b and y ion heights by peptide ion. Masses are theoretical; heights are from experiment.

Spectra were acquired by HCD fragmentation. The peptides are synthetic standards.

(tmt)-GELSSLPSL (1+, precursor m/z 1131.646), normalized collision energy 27
'316.187' '3' "y3"
'416.234' '6' "b2"
'529.318' '9' "b3"
'616.350' '12' "b4"
'703.382' '33' "b5"
'816.466' '100' "b6"
'913.519' '2' "b7"
'1000.551' '10' "b8"

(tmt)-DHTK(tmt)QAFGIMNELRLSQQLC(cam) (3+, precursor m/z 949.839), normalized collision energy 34
'179.048' '57' "y1"
'292.133' '13' "y2"
'345.197' '100' "b1"
'470.784' '27' "b4++"
'482.256' '23' "b2"
'534.814' '53' "b5++"
'570.332' '60' "b6++"
'583.304' '7' "b3"
'643.867' '40' "b7++"
'672.377' '63' "b8++"
'728.919' '37' "b9++"
'794.440' '20' "b10++"
'851.461' '17' "b11++"
'904.467' '10' "y7"
'915.982' '17' "b12++"
'1017.551' '17' "y8"
'1146.594' '10' "y9"
'1214.662' '7' "b17++"
'1252.159' '10' "y19++"
'1260.636' '10' "y10"
'1278.692' '7' "b18++"
'1391.677' '20' "y11"
'1504.761' '7' "y12"
'1561.782' '17' "y13"
'1708.851' '10' "y14"

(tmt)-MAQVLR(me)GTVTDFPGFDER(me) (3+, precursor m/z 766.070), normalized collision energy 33
'189.135' '19' "y1"
'318.177' '100' "y2"
'361.211' '5' "b1"
'367.677' '3' "y6++"
'432.248' '3' "b2"
'433.204' '1' "y3"
'471.791' '4' "b6++"
'500.302' '1' "b7++"
'550.826' '2' "b8++"
'560.306' '4' "b3"
'600.360' '3' "b9++"
'637.294' '3' "y5"
'650.884' '2' "b10++"
'659.375' '8' "b4"
'708.398' '85' "b11++"
'734.347' '12' "y6"
'772.459' '5' "b5"
'781.932' '16' "b12++"
'830.458' '1' "b13++"
'858.969' '6' "b14++"
'881.415' '24' "y7"
'932.503' '2' "b15++"
'932.981' '4' "y16++"
'968.500' '6' "y17++"
'990.017' '47' "b16++"
'996.442' '3' "y8"
'1054.538' '6' "b17++"
'1097.490' '4' "y9"
'1196.558' '2' "y10"
'1354.627' '2' "y12"
'1415.788' '2' "b11"
'1562.856' '2' "b12"

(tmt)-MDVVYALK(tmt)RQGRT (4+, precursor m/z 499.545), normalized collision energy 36
'461.247' '1' "y4"
'474.291' '100' "y10+++"
'476.238' '18' "b2"
'507.314' '9' "y11+++"
'512.311' '2' "b9+++"
'545.656' '2' "y12+++"
'574.004' '1' "b11+++"
'575.306' '17' "b3"
'579.867' '1' "y8++"
'661.399' '4' "y9++"
'674.374' '8' "b4"
'710.933' '1' "y10++"
'817.981' '2' "y12++"
'837.438' '1' "b5"

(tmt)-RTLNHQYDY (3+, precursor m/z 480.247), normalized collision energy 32
'182.081' '31' "y1"
'297.108' '15' "y2"
'357.727' '13' "b4++"
'426.256' '92' "b5++"
'490.285' '100' "b6++"
'571.817' '20' "b7++"
'600.403' '2' "b3"
'629.331' '75' "b8++"
'714.446' '14' "b4"
'851.505' '13' "b5"

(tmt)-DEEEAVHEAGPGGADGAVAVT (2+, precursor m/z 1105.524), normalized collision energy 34
'110.071' '15' "immonium H"
'219.134' '2' "y2"
'345.197' '12' "b1"
'474.240' '8' "b2"
'603.282' '10' "b3"
'648.799' '37' "b10++"
'697.325' '7' "b11++"
'725.836' '16' "b12++"
'732.325' '29' "b4"
'754.347' '29' "b13++"
'789.865' '28' "b14++"
'803.362' '69' "b5"
'847.379' '28' "b15++"
'875.890' '29' "b16++"
'902.430' '100' "b6"
'911.408' '32' "b17++"
'914.458' '2' "y11"
'960.942' '14' "b18++"
'971.479' '2' "y12"
'996.461' '15' "b19++"
'1039.489' '31' "b7"
'1045.995' '4' "b20++"
'1168.532' '33' "b8"
'1239.569' '22' "b9"
'1296.591' '15' "b10"
'1308.618' '2' "y15"
'1507.686' '2' "b13"
'1920.877' '1' "b18"

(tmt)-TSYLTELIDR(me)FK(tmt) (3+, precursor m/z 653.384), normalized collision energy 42
'331.218' '38' "b1"
'347.234' '100' "y3++"
'376.276' '66' "y1"
'404.748' '5' "y4++"
'418.250' '41' "b2"
'461.290' '2' "y5++"
'517.832' '18' "y6++"
'523.344' '73' "y2"
'581.313' '65' "b3"
'632.877' '5' "y8++"
'689.419' '4' "y9++"
'693.461' '11' "y3"
'694.397' '38' "b4"
'718.403' '2' "b10++"
'770.950' '4' "y10++"
'795.445' '23' "b5"
'808.488' '4' "y4"
'814.466' '7' "y11++"
'921.572' '5' "y5"
'924.488' '45' "b6"
'1034.656' '4' "y6"
'1037.572' '12' "b7"
'1150.656' '3' "b8"
'1163.699' '4' "y7"
'1264.746' '10' "y8"
'1377.830' '3' "y9"

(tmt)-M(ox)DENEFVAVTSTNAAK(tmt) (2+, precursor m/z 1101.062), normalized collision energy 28
'376.276' '93' "y1"
'377.206' '21' "b1"
'447.313' '36' "y2"
'492.233' '42' "b2"
'518.350' '24' "y3"
'621.275' '21' "b3"
'632.393' '26' "y4"
'733.441' '17' "y5"
'820.473' '51' "y6"
'864.361' '22' "b5"
'921.520' '100' "y7"
'1011.429' '33' "b6"
'1020.589' '51' "y8"
'1091.626' '94' "y9"
'1110.497' '41' "b7"
'1181.535' '31' "b8"
'1190.694' '27' "y10"
'1280.603' '43' "b9"
'1337.763' '31' "y11"
'1466.805' '16' "y12"

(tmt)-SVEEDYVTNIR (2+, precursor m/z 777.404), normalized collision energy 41
'175.119' '44' "y1"
'288.203' '11' "y2"
'317.202' '35' "b1"
'402.246' '6' "y3"
'416.271' '17' "b2"
'503.294' '7' "y4"
'545.313' '22' "b3"
'602.362' '5' "y5"
'674.356' '14' "b4"
'765.425' '45' "y6"
'789.383' '100' "b5"
'880.452' '7' "y7"
'952.446' '31' "b6"
'1009.495' '6' "y8"
'1051.515' '7' "b7"
'1138.537' '5' "y9"
'1152.562' '2' "b8"
'1237.606' '3' "y10"
'1266.605' '1' "b9"

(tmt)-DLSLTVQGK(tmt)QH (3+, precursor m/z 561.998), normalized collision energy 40
'156.077' '75' "y1"
'284.135' '2' "y2"
'321.200' '3' "y3++"
'345.197' '35' "b1"
'349.711' '8' "y4++"
'458.281' '30' "b2"
'463.274' '3' "y6++"
'545.313' '100' "b3"
'641.393' '14' "y3"
'658.397' '68' "b4"
'698.415' '39' "y4"
'700.929' '15' "b9++"
'759.445' '57' "b5"
'764.959' '8' "b10++"
'826.473' '15' "y5"
'858.513' '9' "b6"
'925.542' '5' "y6"
'986.572' '3' "b7"
'1043.593' '3' "b8"

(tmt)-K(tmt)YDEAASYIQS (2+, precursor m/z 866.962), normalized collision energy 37
'106.050' '5' "y1"
'234.108' '9' "y2"
'533.303' '46' "b5++"
'568.821' '71' "b6++"
'587.428' '14' "b1"
'612.337' '100' "b7++"
'693.869' '18' "b8++"
'750.411' '2' "b9++"
'814.440' '1' "b10++"
'865.518' '18' "b3"
'994.561' '9' "b4"
'1065.598' '10' "b5"
'1136.635' '11' "b6"
'1223.667' '13' "b7"
'1386.731' '5' "b8"
'1499.815' '1' "b9"

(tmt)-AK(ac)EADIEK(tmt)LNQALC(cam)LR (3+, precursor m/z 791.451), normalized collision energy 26
'175.119' '14' "y1"
'288.203' '3' "y2"
'301.207' '8' "b1"
'448.234' '4' "y3"
'471.313' '6' "b2"
'561.318' '3' "y4"
'600.355' '7' "b3"
'632.355' '2' "y5"
'672.903' '22' "y9++"
'693.406' '10' "b8++"
'737.424' '5' "y10++"
'749.948' '13' "b9++"
'786.419' '82' "b5"
'793.966' '100' "y11++"
'806.969' '10' "b10++"
'870.998' '7' "b11++"
'874.456' '5' "y7"
'886.998' '9' "y13++"
'906.517' '8' "b12++"
'963.059' '13' "b13++"
'987.540' '4' "y8"
'1028.546' '4' "b7"
'1036.572' '5' "y15++"
'1043.074' '3' "b14++"
'1099.616' '8' "b15++"

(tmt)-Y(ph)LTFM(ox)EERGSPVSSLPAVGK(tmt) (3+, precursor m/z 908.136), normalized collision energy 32
'350.731' '16' "y5++"
'376.276' '12' "y1"
'407.273' '1' "y6++"
'433.297' '35' "y2"
'473.200' '14' "b1"
'532.366' '15' "y3"
'586.284' '8' "b2"
'603.403' '9' "y4"
'687.332' '4' "b3"
'698.315' '6' "b8++"
'700.456' '100' "y5"
'726.825' '2' "b9++"
'742.443' '15' "y13++"
'770.341' '4' "b10++"
'806.965' '28' "y14++"
'813.540' '7' "y6"
'868.402' '9' "b12++"
'871.486' '7' "y15++"
'900.572' '8' "y7"
'911.918' '2' "b13++"
'945.004' '2' "y16++"
'955.434' '4' "b14++"
'981.435' '3' "b5"
'987.604' '11' "y8"
'1011.976' '15' "b15++"
'1018.538' '3' "y17++"
'1069.062' '3' "y18++"
'1110.478' '5' "b6"
'1125.604' '3' "y19++"
'1145.555' '2' "b18++"
'1183.725' '8' "y10"
'1327.778' '2' "y12"